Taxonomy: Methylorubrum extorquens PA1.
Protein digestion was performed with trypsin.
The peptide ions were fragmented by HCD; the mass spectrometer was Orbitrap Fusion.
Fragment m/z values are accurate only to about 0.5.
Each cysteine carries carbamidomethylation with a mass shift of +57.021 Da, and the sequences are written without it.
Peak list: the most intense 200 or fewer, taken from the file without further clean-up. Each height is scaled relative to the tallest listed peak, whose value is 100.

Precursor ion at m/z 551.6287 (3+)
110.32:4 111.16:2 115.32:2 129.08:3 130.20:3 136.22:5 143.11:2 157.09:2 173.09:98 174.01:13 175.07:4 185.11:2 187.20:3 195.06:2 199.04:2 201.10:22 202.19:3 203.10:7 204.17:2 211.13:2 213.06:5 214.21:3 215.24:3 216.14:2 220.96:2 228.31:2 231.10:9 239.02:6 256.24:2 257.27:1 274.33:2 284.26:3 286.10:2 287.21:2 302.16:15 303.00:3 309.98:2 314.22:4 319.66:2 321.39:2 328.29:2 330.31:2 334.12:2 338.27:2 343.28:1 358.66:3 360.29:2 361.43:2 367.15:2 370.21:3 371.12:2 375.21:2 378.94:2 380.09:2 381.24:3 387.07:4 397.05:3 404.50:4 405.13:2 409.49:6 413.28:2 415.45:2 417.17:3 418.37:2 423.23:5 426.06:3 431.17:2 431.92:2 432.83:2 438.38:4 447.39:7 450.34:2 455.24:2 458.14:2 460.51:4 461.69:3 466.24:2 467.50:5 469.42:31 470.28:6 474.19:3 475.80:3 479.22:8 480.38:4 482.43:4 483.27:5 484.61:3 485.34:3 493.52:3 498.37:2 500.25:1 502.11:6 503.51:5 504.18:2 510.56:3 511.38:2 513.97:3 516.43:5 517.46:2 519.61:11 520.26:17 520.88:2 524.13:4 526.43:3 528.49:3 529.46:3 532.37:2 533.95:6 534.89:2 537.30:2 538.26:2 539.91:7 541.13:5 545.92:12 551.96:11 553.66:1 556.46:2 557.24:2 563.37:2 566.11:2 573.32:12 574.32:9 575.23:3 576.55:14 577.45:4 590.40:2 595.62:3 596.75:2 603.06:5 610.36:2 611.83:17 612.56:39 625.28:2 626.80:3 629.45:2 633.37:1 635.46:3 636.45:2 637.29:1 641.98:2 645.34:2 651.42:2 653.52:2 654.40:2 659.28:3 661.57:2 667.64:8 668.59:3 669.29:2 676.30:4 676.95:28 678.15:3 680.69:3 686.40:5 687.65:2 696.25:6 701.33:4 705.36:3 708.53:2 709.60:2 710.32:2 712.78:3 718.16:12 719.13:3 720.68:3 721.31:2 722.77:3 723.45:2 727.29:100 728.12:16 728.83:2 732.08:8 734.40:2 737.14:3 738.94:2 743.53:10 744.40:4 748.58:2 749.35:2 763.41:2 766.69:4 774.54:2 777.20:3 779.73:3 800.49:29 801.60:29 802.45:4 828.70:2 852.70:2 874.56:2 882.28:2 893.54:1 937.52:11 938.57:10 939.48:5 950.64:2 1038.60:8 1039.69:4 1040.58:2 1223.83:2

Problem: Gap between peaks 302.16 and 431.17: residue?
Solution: The observed gap, 129.01, agrees with the residue mass of glutamate (E), 129.04.

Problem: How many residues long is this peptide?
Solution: Number of residues: 16.

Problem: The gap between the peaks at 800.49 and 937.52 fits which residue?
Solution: The gap comes to 137.03. The residue that fits is histidine (H), residue mass 137.06.

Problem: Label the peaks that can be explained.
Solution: 173.09: a2 | 201.10: b2 | 302.16: b3 | 431.17: b4 | 469.42: y9^2 | 520.26: y10^2 | 545.92: p-18^3 | 573.32: y5 | 576.55: y11^2 or b12^2 | 611.83: y12^2 | 686.40: y6 | 727.29: y14^2 | 743.53: y7 | 744.40: y7 isotope | 800.49: y8 | 937.52: y9 | 1038.60: y10 | 1039.69: y10 isotope

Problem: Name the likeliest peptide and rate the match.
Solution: SLTEALTHGGIANNVR
Confidence: 99%